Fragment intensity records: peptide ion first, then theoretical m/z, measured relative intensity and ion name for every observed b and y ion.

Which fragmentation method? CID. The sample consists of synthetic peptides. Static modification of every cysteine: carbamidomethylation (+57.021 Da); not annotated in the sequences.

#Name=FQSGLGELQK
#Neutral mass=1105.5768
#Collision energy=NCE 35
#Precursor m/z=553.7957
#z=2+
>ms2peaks
- mz:275.171 | y:1 | label:y2
- mz:276.134 | y:31 | label:b2
- mz:287.663 | y:1 | label:y5^2
- mz:344.205 | y:1 | label:y6^2
- mz:363.166 | y:5 | label:b3
- mz:388.255 | y:3 | label:y3
- mz:416.232 | y:1 | label:y8^2
- mz:420.188 | y:1 | label:b4
- mz:480.261 | y:4 | label:y9^2
- mz:517.298 | y:4 | label:y4
- mz:533.272 | y:5 | label:b5
- mz:574.320 | y:20 | label:y5
- mz:590.293 | y:1 | label:b6
- mz:687.404 | y:4 | label:y6
- mz:719.336 | y:2 | label:b7
- mz:744.425 | y:18 | label:y7
- mz:831.457 | y:100 | label:y8
- mz:832.420 | y:30 | label:b8
- mz:959.516 | y:1 | label:y9
- mz:960.479 | y:5 | label:b9
//

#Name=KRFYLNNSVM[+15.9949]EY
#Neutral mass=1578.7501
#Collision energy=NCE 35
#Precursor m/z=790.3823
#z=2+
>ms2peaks
- mz:285.203 | y:1 | label:b2
- mz:311.124 | y:1 | label:y2
- mz:432.272 | y:1 | label:b3
- mz:458.159 | y:11 | label:y3
- mz:512.272 | y:1 | label:b8^2
- mz:557.228 | y:3 | label:y4
- mz:561.806 | y:7 | label:b9^2
- mz:595.335 | y:6 | label:b4
- mz:635.324 | y:7 | label:b10^2
- mz:644.260 | y:2 | label:y5
- mz:699.845 | y:26 | label:b11^2
- mz:708.419 | y:14 | label:b5
- mz:726.335 | y:15 | label:y11^2
- mz:758.303 | y:100 | label:y6
- mz:822.462 | y:5 | label:b6
- mz:872.345 | y:3 | label:y7
- mz:936.505 | y:6 | label:b7
- mz:985.430 | y:2 | label:y8
- mz:1023.537 | y:4 | label:b8
- mz:1122.605 | y:19 | label:b9
- mz:1148.493 | y:1 | label:y9
- mz:1269.641 | y:2 | label:b10
- mz:1295.561 | y:1 | label:y10
- mz:1398.683 | y:1 | label:b11
- mz:1451.662 | y:2 | label:y11
//

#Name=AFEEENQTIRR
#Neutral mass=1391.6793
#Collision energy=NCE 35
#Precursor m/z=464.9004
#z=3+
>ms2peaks
- mz:166.114 | y:1 | label:y2^2
- mz:175.119 | y:1 | label:y1
- mz:219.113 | y:47 | label:b2
- mz:222.656 | y:1 | label:y3^2
- mz:273.180 | y:1 | label:y4^2
- mz:331.220 | y:1 | label:y2
- mz:337.209 | y:3 | label:y5^2
- mz:348.155 | y:7 | label:b3
- mz:394.230 | y:14 | label:y6^2
- mz:458.752 | y:13 | label:y7^2
- mz:477.198 | y:2 | label:b4
- mz:523.273 | y:100 | label:y8^2
- mz:545.352 | y:1 | label:y4
- mz:587.794 | y:7 | label:y9^2
- mz:606.241 | y:2 | label:b5
- mz:609.791 | y:1 | label:b10^2
- mz:661.328 | y:25 | label:y10^2
- mz:673.410 | y:1 | label:y5
- mz:720.284 | y:1 | label:b6
- mz:787.453 | y:1 | label:y6
- mz:848.342 | y:1 | label:b7
- mz:1045.538 | y:1 | label:y8
- mz:1062.474 | y:1 | label:b9
//

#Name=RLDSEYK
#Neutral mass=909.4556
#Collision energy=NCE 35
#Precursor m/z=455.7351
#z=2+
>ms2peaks
- mz:147.113 | y:4 | label:y1
- mz:270.192 | y:1 | label:b2
- mz:301.151 | y:3 | label:b5^2
- mz:310.176 | y:64 | label:y2
- mz:321.142 | y:1 | label:y5^2
- mz:377.685 | y:35 | label:y6^2
- mz:385.219 | y:17 | label:b3
- mz:439.219 | y:5 | label:y3
- mz:472.251 | y:1 | label:b4
- mz:526.251 | y:19 | label:y4
- mz:601.294 | y:100 | label:b5
- mz:641.278 | y:2 | label:y5
- mz:754.362 | y:2 | label:y6
- mz:764.357 | y:24 | label:b6
//

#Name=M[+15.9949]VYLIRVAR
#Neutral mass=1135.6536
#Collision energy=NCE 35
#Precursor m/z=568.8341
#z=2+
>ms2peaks
- mz:175.119 | y:13 | label:y1
- mz:246.156 | y:3 | label:y2
- mz:247.111 | y:4 | label:b2
- mz:251.166 | y:1 | label:y4^2
- mz:307.708 | y:1 | label:y5^2
- mz:345.224 | y:7 | label:y3
- mz:364.250 | y:3 | label:y6^2
- mz:396.725 | y:1 | label:b6^2
- mz:410.174 | y:10 | label:b3
- mz:445.782 | y:10 | label:y7^2
- mz:446.260 | y:10 | label:b7^2
- mz:481.778 | y:1 | label:b8^2
- mz:495.316 | y:6 | label:y8^2
- mz:501.326 | y:7 | label:y4
- mz:523.258 | y:100 | label:b4
- mz:614.410 | y:4 | label:y5
- mz:636.343 | y:1 | label:b5
- mz:727.494 | y:3 | label:y6
- mz:792.444 | y:3 | label:b6
- mz:890.557 | y:4 | label:y7
- mz:891.512 | y:3 | label:b7
- mz:962.549 | y:15 | label:b8
- mz:989.625 | y:1 | label:y8
//

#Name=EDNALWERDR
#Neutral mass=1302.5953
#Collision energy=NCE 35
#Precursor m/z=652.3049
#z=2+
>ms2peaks
- mz:245.077 | y:1 | label:b2
- mz:290.146 | y:3 | label:y2
- mz:359.120 | y:2 | label:b3
- mz:381.188 | y:1 | label:y5^2
- mz:430.157 | y:4 | label:b4
- mz:437.730 | y:2 | label:y6^2
- mz:446.247 | y:3 | label:y3
- mz:473.249 | y:3 | label:y7^2
- mz:530.270 | y:100 | label:y8^2
- mz:543.241 | y:4 | label:b5
- mz:565.249 | y:4 | label:b9^2
- mz:575.290 | y:5 | label:y4
- mz:587.784 | y:23 | label:y9^2
- mz:729.320 | y:2 | label:b6
- mz:761.369 | y:3 | label:y5
- mz:858.363 | y:5 | label:b7
- mz:874.453 | y:2 | label:y6
- mz:945.490 | y:1 | label:y7
- mz:1014.464 | y:2 | label:b8
- mz:1059.533 | y:1 | label:y8
- mz:1129.491 | y:23 | label:b9
- mz:1174.560 | y:1 | label:y9
//

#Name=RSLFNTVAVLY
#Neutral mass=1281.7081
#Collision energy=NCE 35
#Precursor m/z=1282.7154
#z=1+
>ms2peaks
- mz:394.234 | y:1 | label:y3
- mz:504.293 | y:7 | label:b4
- mz:564.339 | y:1 | label:y5
- mz:618.336 | y:9 | label:b5
- mz:665.387 | y:2 | label:y6
- mz:719.383 | y:10 | label:b6
- mz:779.430 | y:2 | label:y7
- mz:818.452 | y:14 | label:b7
- mz:889.489 | y:19 | label:b8
- mz:926.498 | y:4 | label:y8
- mz:988.557 | y:47 | label:b9
- mz:1039.582 | y:3 | label:y9
- mz:1101.641 | y:100 | label:b10
- mz:1126.614 | y:2 | label:y10
//

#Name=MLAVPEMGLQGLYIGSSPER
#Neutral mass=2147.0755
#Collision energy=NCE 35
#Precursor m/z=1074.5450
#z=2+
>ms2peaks
- mz:316.169 | y:5 | label:b3
- mz:401.214 | y:3 | label:y3
- mz:415.237 | y:6 | label:b4
- mz:488.246 | y:4 | label:y4
- mz:512.290 | y:1 | label:b5
- mz:575.278 | y:3 | label:y5
- mz:632.300 | y:18 | label:y6
- mz:641.333 | y:1 | label:b6
- mz:745.384 | y:10 | label:y7
- mz:754.382 | y:1 | label:y14^2
- mz:772.373 | y:5 | label:b7
- mz:829.395 | y:2 | label:b8
- mz:867.430 | y:100 | label:y16^2
- mz:908.447 | y:25 | label:y8
- mz:916.964 | y:10 | label:y17^2
- mz:942.479 | y:6 | label:b9
- mz:952.483 | y:3 | label:y18^2
- mz:1009.025 | y:3 | label:y19^2
- mz:1021.531 | y:7 | label:y9
- mz:1078.553 | y:5 | label:y10
- mz:1127.559 | y:2 | label:b11
- mz:1206.611 | y:6 | label:y11
- mz:1240.643 | y:13 | label:b12
- mz:1319.695 | y:3 | label:y12
- mz:1376.717 | y:14 | label:y13
- mz:1403.706 | y:6 | label:b13
- mz:1507.757 | y:4 | label:y14
- mz:1516.790 | y:12 | label:b14
- mz:1636.800 | y:1 | label:y15
- mz:1660.844 | y:5 | label:b16
- mz:1733.853 | y:51 | label:y16
- mz:1747.876 | y:3 | label:b17
- mz:1832.921 | y:1 | label:y17
- mz:1844.928 | y:1 | label:b18
//

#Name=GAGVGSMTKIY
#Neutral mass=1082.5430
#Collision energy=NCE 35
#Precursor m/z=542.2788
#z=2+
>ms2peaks
- mz:182.081 | y:39 | label:y1
- mz:186.087 | y:6 | label:b3
- mz:285.156 | y:25 | label:b4
- mz:295.165 | y:36 | label:y2
- mz:328.178 | y:1 | label:y5^2
- mz:342.177 | y:7 | label:b5
- mz:371.694 | y:1 | label:y6^2
- mz:395.200 | y:12 | label:b9^2
- mz:400.205 | y:1 | label:y7^2
- mz:423.260 | y:17 | label:y3
- mz:429.209 | y:5 | label:b6
- mz:449.739 | y:6 | label:y8^2
- mz:451.742 | y:27 | label:b10^2
- mz:478.250 | y:12 | label:y9^2
- mz:524.308 | y:47 | label:y4
- mz:560.250 | y:5 | label:b7
- mz:655.348 | y:16 | label:y5
- mz:661.297 | y:12 | label:b8
- mz:742.380 | y:19 | label:y6
- mz:789.392 | y:70 | label:b9
- mz:799.402 | y:92 | label:y7
- mz:898.470 | y:3 | label:y8
- mz:902.476 | y:100 | label:b10
- mz:955.492 | y:4 | label:y9
- mz:1026.529 | y:1 | label:y10
//

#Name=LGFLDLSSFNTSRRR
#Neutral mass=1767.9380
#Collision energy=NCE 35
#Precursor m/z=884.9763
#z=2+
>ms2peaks
- mz:318.181 | y:2 | label:b3
- mz:331.220 | y:2 | label:y2
- mz:431.265 | y:1 | label:b4
- mz:468.760 | y:2 | label:y7^2
- mz:487.321 | y:2 | label:y3
- mz:512.276 | y:4 | label:y8^2
- mz:546.292 | y:7 | label:b5
- mz:555.792 | y:4 | label:y9^2
- mz:574.353 | y:5 | label:y4
- mz:612.334 | y:100 | label:y10^2
- mz:659.376 | y:4 | label:b6
- mz:669.847 | y:6 | label:y11^2
- mz:675.401 | y:4 | label:y5
- mz:726.389 | y:1 | label:y12^2
- mz:746.408 | y:3 | label:b7
- mz:789.444 | y:12 | label:y6
- mz:797.920 | y:49 | label:b14^2
- mz:799.924 | y:7 | label:y13^2
- mz:828.434 | y:6 | label:y14^2
- mz:936.512 | y:2 | label:y7
- mz:980.509 | y:3 | label:b9
- mz:1023.544 | y:1 | label:y8
- mz:1094.552 | y:5 | label:b10
- mz:1195.599 | y:3 | label:b11
- mz:1223.660 | y:1 | label:y10
- mz:1282.631 | y:1 | label:b12
- mz:1338.687 | y:1 | label:y11
- mz:1438.733 | y:14 | label:b13
- mz:1594.834 | y:79 | label:b14
- mz:1598.840 | y:1 | label:y13
//

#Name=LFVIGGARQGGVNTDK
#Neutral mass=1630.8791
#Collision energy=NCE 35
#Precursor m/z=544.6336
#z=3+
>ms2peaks
- mz:239.119 | y:1 | label:y4^2
- mz:261.160 | y:16 | label:b2
- mz:262.140 | y:3 | label:y2
- mz:317.164 | y:1 | label:y6^2
- mz:345.674 | y:1 | label:y7^2
- mz:360.228 | y:11 | label:b3
- mz:363.187 | y:1 | label:y3
- mz:407.750 | y:1 | label:b8^2
- mz:409.704 | y:1 | label:y8^2
- mz:471.780 | y:1 | label:b9^2
- mz:473.312 | y:5 | label:b4
- mz:477.230 | y:1 | label:y4
- mz:487.754 | y:1 | label:y9^2
- mz:500.290 | y:1 | label:b10^2
- mz:523.273 | y:1 | label:y10^2
- mz:530.334 | y:3 | label:b5
- mz:551.784 | y:4 | label:y11^2
- mz:576.299 | y:1 | label:y5
- mz:578.335 | y:1 | label:b12^2
- mz:580.294 | y:29 | label:y12^2
- mz:587.355 | y:1 | label:b6
- mz:633.320 | y:1 | label:y6
- mz:635.357 | y:1 | label:b13^2
- mz:636.836 | y:46 | label:y13^2
- mz:658.392 | y:1 | label:b7
- mz:686.371 | y:100 | label:y14^2
- mz:690.342 | y:1 | label:y7
- mz:743.394 | y:1 | label:b15^2
- mz:759.905 | y:6 | label:y15^2
- mz:814.493 | y:1 | label:b8
- mz:818.400 | y:1 | label:y8
- mz:942.552 | y:1 | label:b9
- mz:974.501 | y:1 | label:y9
- mz:999.573 | y:1 | label:b10
- mz:1056.595 | y:1 | label:b11
- mz:1155.663 | y:1 | label:b12
- mz:1159.581 | y:1 | label:y12
//

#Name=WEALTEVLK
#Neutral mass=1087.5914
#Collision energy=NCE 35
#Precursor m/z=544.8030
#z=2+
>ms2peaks
- mz:260.197 | y:8 | label:y2
- mz:295.181 | y:1 | label:y5^2
- mz:316.129 | y:32 | label:b2
- mz:359.265 | y:6 | label:y3
- mz:387.166 | y:13 | label:b3
- mz:387.242 | y:13 | label:y7^2
- mz:451.763 | y:1 | label:y8^2
- mz:488.308 | y:8 | label:y4
- mz:500.250 | y:9 | label:b4
- mz:589.356 | y:19 | label:y5
- mz:601.298 | y:1 | label:b5
- mz:702.440 | y:19 | label:y6
- mz:730.341 | y:1 | label:b6
- mz:773.477 | y:100 | label:y7
- mz:829.409 | y:3 | label:b7
- mz:902.519 | y:7 | label:y8
- mz:942.493 | y:3 | label:b8
//

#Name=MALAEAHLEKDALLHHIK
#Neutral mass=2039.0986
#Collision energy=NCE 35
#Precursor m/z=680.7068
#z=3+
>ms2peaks
- mz:203.085 | y:6 | label:b2
- mz:260.197 | y:3 | label:y2
- mz:316.169 | y:13 | label:b3
- mz:324.203 | y:2 | label:y5^2
- mz:380.745 | y:4 | label:y6^2
- mz:387.206 | y:4 | label:b4
- mz:397.256 | y:7 | label:y3
- mz:416.264 | y:10 | label:y7^2
- mz:419.218 | y:1 | label:b8^2
- mz:473.777 | y:4 | label:y8^2
- mz:483.739 | y:1 | label:b9^2
- mz:516.249 | y:5 | label:b5
- mz:534.315 | y:21 | label:y4
- mz:537.825 | y:5 | label:y9^2
- mz:547.787 | y:2 | label:b10^2
- mz:587.286 | y:3 | label:b6
- mz:602.346 | y:5 | label:y10^2
- mz:605.300 | y:7 | label:b11^2
- mz:640.819 | y:12 | label:b12^2
- mz:647.399 | y:12 | label:y5
- mz:658.888 | y:12 | label:y11^2
- mz:724.345 | y:5 | label:b7
- mz:727.417 | y:15 | label:y12^2
- mz:753.903 | y:13 | label:b14^2
- mz:760.483 | y:7 | label:y6
- mz:762.936 | y:30 | label:y13^2
- mz:822.432 | y:11 | label:b15^2
- mz:827.457 | y:44 | label:y14^2
- mz:831.520 | y:7 | label:y7
- mz:837.429 | y:3 | label:b8
- mz:862.976 | y:85 | label:y15^2
- mz:890.962 | y:21 | label:b16^2
- mz:919.518 | y:100 | label:y16^2
- mz:946.547 | y:6 | label:y8
- mz:947.504 | y:42 | label:b17^2
- mz:955.036 | y:43 | label:y17^2
- mz:966.471 | y:10 | label:b9
- mz:1074.642 | y:1 | label:y9
- mz:1094.566 | y:2 | label:b10
- mz:1203.684 | y:1 | label:y10
- mz:1209.593 | y:3 | label:b11
- mz:1280.630 | y:1 | label:b12
- mz:1316.769 | y:1 | label:y11
- mz:1393.714 | y:1 | label:b13
- mz:1506.798 | y:1 | label:b14
//

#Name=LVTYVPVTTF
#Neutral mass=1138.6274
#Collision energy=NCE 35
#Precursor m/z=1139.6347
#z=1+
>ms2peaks
- mz:368.182 | y:2 | label:y3
- mz:467.250 | y:1 | label:y4
- mz:477.271 | y:4 | label:b4
- mz:564.303 | y:100 | label:y5
- mz:576.339 | y:12 | label:b5
- mz:663.371 | y:7 | label:y6
- mz:673.392 | y:4 | label:b6
- mz:772.460 | y:15 | label:b7
- mz:826.435 | y:4 | label:y7
- mz:873.508 | y:15 | label:b8
- mz:927.482 | y:5 | label:y8
- mz:974.556 | y:23 | label:b9
- mz:1026.551 | y:1 | label:y9
//